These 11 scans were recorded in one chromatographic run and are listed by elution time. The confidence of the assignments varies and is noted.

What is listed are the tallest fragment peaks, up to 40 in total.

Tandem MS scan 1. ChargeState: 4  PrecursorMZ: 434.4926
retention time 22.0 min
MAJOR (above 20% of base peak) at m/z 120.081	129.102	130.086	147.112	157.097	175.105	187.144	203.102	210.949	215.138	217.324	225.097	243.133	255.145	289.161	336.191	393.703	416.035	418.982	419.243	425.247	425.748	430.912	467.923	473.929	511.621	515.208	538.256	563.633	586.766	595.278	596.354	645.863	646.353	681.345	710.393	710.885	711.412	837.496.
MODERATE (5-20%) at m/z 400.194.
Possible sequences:
1. TTIESHTKPSPRVPGK - fairly high, 90%
Elemental formula: C75H127N23O24 | Residues whose order the peaks leave open: S5-K8, P9-G15
Labelled peaks: y1-H2O+ at 129.102; y1-NH3+ at 130.086; y1+ at 147.112; a2+ at 175.105; b2+ at 203.102; y8++ at 419.243; y12+++ at 430.912; y13+++ at 473.929; y14+++ at 511.621; y12++ at 645.863; y13++ at 710.393; y8+ at 837.496

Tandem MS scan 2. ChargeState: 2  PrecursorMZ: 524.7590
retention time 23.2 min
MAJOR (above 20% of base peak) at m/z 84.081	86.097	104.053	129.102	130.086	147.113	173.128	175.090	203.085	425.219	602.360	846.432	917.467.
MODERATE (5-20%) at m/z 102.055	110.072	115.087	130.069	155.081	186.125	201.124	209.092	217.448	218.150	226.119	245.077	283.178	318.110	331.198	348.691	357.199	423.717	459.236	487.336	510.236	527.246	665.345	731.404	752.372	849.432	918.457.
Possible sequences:
1. MADEDALRK - high, 99%
Elemental formula: C42H73N13O16S | Residues whose order the peaks leave open: A6-R8
Labelled peaks: imm(K-NH3) at 84.081; imm(L/I) at 86.097; imm(E) at 102.055; imm(M) at 104.053; y1-H2O+ at 129.102; y1-NH3+ at 130.086; y1+ at 147.113; a2+ at 175.090; b2+ at 203.085; int DE at 245.077; b3+ at 318.110; y6-H2O++ at 357.199; y7++ at 423.717; y8++ at 459.236; y4+ at 487.336; y5+ at 602.360; y6+ at 731.404; y7+ at 846.432; y8+ at 917.467

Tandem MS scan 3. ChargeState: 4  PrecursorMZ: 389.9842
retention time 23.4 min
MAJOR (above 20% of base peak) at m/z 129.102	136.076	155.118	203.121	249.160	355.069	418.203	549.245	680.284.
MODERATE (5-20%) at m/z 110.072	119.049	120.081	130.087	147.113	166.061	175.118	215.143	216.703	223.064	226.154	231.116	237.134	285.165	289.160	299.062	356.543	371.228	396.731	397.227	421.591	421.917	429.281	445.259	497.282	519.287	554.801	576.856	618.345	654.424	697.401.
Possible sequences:
1. YIQGLEKAPKPGKK - fairly high, 90%
Elemental formula: C72H121N19O19 | Residues whose order the peaks leave open: Y1-Q3, G4-A8, P9-K10, P11-K13
Labelled peaks: y1-H2O+ at 129.102; y1-NH3+ at 130.087; imm(Y) at 136.076; y1+ at 147.113; y4++ at 215.143; a2+ at 249.160; int LEK at 371.228; y4+ at 429.281; y11++ at 576.856; y6+ at 654.424; b13-NH3++ at 697.401
Probable co-eluting peptide: VMMEGGR/2 at m/z 390.18, with y1+ at 175.118; b2+ at 231.116; y3+ at 289.160; y4+ at 418.203; y5+ at 549.245; y6+ at 680.284

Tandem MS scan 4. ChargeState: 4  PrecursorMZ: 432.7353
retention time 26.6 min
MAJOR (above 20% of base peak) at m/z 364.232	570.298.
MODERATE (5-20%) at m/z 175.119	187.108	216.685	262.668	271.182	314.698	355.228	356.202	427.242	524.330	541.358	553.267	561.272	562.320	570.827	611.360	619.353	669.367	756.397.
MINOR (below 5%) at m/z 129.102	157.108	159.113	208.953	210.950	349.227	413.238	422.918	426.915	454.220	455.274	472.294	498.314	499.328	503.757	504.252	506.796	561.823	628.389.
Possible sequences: not identified

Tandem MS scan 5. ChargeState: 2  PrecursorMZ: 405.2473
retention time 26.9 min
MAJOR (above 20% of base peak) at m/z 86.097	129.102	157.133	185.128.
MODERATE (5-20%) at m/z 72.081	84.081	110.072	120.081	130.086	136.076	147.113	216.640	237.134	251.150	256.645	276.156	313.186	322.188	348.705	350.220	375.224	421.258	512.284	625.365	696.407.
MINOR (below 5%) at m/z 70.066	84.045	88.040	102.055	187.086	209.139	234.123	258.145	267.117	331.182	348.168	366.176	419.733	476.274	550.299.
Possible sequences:
1. LALHVEK - high, 99%
Elemental formula: C37H64N10O10 | Residues whose order the peaks leave open: none
Labelled peaks: imm(V) at 72.081; imm(E-H2O) at 84.045; imm(K-NH3) at 84.081; imm(L/I) at 86.097; imm(E) at 102.055; imm(H) at 110.072; y1-H2O+ at 129.102; y1-NH3+ at 130.086; y1+ at 147.113; a2+ at 157.133; b2+ at 185.128; int HV-CO at 209.139; int HV at 237.134; int LH at 251.150; y4++ at 256.645; y2-H2O+ at 258.145; y2+ at 276.156; y5++ at 313.186; int ALH at 322.188; int HVE-H2O at 348.168; y6++ at 348.705; int LHV at 350.220; int HVE at 366.176; y3+ at 375.224; int ALHV at 421.258; y4+ at 512.284; y5+ at 625.365; y6+ at 696.407

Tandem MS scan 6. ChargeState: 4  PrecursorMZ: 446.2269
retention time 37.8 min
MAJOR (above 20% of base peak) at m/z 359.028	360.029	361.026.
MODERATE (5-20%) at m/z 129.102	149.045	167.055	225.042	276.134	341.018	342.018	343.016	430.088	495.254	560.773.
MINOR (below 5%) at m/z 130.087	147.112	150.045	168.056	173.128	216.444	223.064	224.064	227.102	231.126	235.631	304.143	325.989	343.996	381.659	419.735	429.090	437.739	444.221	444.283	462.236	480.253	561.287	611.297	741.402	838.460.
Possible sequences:
1. FQVSVTMDDAQKERK - fairly high, 90%
Elemental formula: C75H124N22O26S | Residues whose order the peaks leave open: F1-Q2, V3-S4, D9-R14
Labelled peaks: y1-H2O+ at 129.102; y1-NH3+ at 130.087; y1+ at 147.112; b2+ at 276.134; y7++ at 437.739; b4-H2O+ at 444.221; b4+ at 462.236; y8++ at 495.254; y9++ at 560.773; y10++ at 611.297

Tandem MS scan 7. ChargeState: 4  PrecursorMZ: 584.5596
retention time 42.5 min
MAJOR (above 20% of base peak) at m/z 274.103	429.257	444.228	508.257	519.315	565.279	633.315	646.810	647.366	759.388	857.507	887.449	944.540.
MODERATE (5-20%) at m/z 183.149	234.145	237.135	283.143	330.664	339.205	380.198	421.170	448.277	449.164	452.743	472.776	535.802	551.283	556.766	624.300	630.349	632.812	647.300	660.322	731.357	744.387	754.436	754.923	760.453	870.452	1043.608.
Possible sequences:
1. VHQHSAVQQNYVSPLQATISK - high, 99%
Elemental formula: C102H163N31O32 | Residues whose order the peaks leave open: V1-H2, Q3-A6, T18-I19, S20-K21
Labelled peaks: y2+ at 234.145; b2+ at 237.135; b6++ at 330.664; int PLQ at 339.205; b7++ at 380.198; y8++ at 429.257; b8++ at 444.228; y4+ at 448.277; y9++ at 472.776; b9++ at 508.257; y5+ at 519.315; b10-NH3++ at 556.766; b10++ at 565.279; y6-NH3+ at 630.349; b11++ at 646.810; y6+ at 647.366; b6+ at 660.322; b7+ at 759.388; y7+ at 760.453; y8+ at 857.507; b8+ at 887.449; y9+ at 944.540; y10+ at 1043.608

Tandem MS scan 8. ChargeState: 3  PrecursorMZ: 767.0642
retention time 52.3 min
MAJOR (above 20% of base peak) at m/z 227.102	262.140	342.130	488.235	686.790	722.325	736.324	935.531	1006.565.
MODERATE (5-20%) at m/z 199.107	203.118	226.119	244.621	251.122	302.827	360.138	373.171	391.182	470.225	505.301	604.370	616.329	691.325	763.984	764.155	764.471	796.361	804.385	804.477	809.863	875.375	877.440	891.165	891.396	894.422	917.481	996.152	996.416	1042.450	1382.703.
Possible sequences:
1. LPHAGEAQLSGTMAMTVVTKEK - fairly high, 90%
Elemental formula: C98H167N27O32S2 | Residues whose order the peaks leave open: L1-Q8, S10-M13, T16-V17, T19-K22
Labelled peaks: y4+ at 505.301; y5+ at 604.370; b8+ at 804.385; y7+ at 804.477; b9+ at 917.481; y8+ at 935.531; y9+ at 1006.565; y13+ at 1382.703

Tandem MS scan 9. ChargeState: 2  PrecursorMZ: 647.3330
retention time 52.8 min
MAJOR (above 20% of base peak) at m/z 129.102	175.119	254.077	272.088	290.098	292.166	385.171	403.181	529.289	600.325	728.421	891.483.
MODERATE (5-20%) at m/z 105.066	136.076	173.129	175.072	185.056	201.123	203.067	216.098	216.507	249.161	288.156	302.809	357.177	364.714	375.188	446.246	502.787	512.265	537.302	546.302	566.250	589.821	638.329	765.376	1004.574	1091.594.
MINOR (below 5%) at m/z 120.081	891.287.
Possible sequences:
1. DSSLYKAPWAR - high, 99%
Elemental formula: C59H88N16O17 | Residues whose order the peaks leave open: P8-A10
Labelled peaks: imm(Y) at 136.076; int SL-CO at 173.129; a2+ at 175.072; y1+ at 175.119; b2-H2O+ at 185.056; int SL at 201.123; b2+ at 203.067; b3-H2O+ at 272.088; int SSL at 288.156; b3+ at 290.098; int YK at 292.166; y6++ at 364.714; a4+ at 375.188; b4-H2O+ at 385.171; b4+ at 403.181; y7++ at 446.246; y8++ at 502.787; y4-NH3+ at 512.265; y4+ at 529.289; y9-H2O++ at 537.302; y9++ at 546.302; b5+ at 566.250; y10++ at 589.821; y5+ at 600.325; p-H2O++ at 638.329; y6+ at 728.421; b7+ at 765.376; y7+ at 891.483; y8+ at 1004.574; y9+ at 1091.594

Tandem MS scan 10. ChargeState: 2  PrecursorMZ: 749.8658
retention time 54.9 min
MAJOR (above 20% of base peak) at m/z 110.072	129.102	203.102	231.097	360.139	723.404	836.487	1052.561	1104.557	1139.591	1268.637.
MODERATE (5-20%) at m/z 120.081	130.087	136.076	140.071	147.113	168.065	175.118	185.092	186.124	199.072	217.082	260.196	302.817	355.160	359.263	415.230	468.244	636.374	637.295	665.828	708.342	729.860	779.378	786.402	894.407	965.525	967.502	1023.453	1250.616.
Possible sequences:
1. TEESSELSNYVIK - high, 99%
Elemental formula: C64H103N15O26 | Residues whose order the peaks leave open: T1-E2, N9-Y10
Labelled peaks: y1-H2O+ at 129.102; y1-NH3+ at 130.087; imm(Y) at 136.076; y1+ at 147.113; int ES-H2O at 199.072; a2+ at 203.102; int ES at 217.082; b2+ at 231.097; y2+ at 260.196; y3+ at 359.263; b3+ at 360.139; y5+ at 636.374; y6+ at 723.404; y7+ at 836.487; y8+ at 965.525; y9+ at 1052.561; y10+ at 1139.591; y11-H2O+ at 1250.616; y11+ at 1268.637
Probable co-eluting peptide: TGTYRQLFHPEQLITGKEDAANNYAR/4 at m/z 749.13, with y1+ at 175.118; y6+ at 708.342; y7+ at 779.378; y8+ at 894.407; b8+ at 967.502; y9+ at 1023.453; b9+ at 1104.557

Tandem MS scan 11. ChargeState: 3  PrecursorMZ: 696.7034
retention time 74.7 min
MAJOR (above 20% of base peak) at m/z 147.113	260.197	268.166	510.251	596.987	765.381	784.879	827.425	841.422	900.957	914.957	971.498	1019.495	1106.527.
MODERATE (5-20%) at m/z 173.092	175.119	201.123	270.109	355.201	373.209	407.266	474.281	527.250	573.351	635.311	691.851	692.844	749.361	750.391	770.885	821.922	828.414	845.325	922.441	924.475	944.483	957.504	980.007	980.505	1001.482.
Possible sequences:
1. LADYRYGREEMLALFLK - fairly high, 90%
Elemental formula: C96H150N24O26S | Residues whose order the peaks leave open: L1-D3, Y4-L12
Labelled peaks: y1+ at 147.113; y2+ at 260.197; y3+ at 407.266; y14+++ at 596.987; b12++ at 749.361; b13++ at 784.879; b14++ at 841.422; b15++ at 914.957; b16++ at 971.498; b9-H2O+ at 1106.527

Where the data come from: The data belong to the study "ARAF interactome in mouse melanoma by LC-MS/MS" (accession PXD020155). Species sampled: Mus musculus. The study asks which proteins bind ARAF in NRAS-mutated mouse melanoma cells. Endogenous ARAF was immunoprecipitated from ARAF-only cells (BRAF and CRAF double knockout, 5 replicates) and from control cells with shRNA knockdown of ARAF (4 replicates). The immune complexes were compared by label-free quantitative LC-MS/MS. Sample details: strain: NRAS-mutated mouse melanoma cells; material: cultured melanoma cells; medium: HAM F-12 with 10% fetal bovine serum; extract: anti-ARAF immunoprecipitation, on-bead tryptic digest. Digest: trypsin. Tandem mass spectra were obtained on Q Exactive HF-X by means of HCD fragmentation.